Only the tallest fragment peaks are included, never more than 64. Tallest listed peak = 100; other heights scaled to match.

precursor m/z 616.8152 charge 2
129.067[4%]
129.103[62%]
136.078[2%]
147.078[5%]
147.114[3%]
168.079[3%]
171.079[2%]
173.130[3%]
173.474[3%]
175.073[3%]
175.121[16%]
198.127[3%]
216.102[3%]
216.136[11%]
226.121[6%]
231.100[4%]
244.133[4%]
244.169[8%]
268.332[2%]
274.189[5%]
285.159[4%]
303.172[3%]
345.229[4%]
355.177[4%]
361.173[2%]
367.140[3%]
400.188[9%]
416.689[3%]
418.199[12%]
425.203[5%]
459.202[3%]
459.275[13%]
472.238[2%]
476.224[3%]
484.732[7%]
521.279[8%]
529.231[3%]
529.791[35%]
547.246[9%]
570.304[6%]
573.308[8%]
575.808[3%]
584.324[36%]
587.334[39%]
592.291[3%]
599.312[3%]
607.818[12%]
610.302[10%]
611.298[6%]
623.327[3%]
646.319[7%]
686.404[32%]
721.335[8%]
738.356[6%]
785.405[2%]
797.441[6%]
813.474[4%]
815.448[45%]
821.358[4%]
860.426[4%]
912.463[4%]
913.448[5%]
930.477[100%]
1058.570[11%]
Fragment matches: 175.121 (y1), 274.189 (y2), 345.229 (y3), 459.275 (y4), 587.334 (y5), 686.404 (y6), 815.448 (y7), 930.477 (y8), 1058.570 (y9), 529.791 (y9(2+)), 573.308 (y10(2+)), 175.073 (b2), 303.172 (b3), 418.199 (b4), 547.246 (b5), 646.319 (b6), 570.304 (y5-NH3), 797.441 (y7-H2O), 912.463 (y8-H2O), 913.448 (y8-NH3), 521.279 (y9-NH3(2+)), 285.159 (b3-H2O), 400.188 (b4-H2O), 529.231 (b5-H2O), 147.078 (a2), 607.818 (precursor-H2O(2+)), 198.127 (internal SK-H2O), 216.136 (internal SK), 244.133 (internal KD)
Peptide call: SSKDEVQNAVR
Match probability: 0.99
Mods: none
Matched intensity: 65%
Bonds covered: 10 of 10
Cleavage: one end was not made by the enzyme

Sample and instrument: The sample is from Sus scrofa. Sample details: material: small intestinal submucosa; treatment: decellularized (commercial). The protease used was trypsin. Measured on Orbitrap Fusion.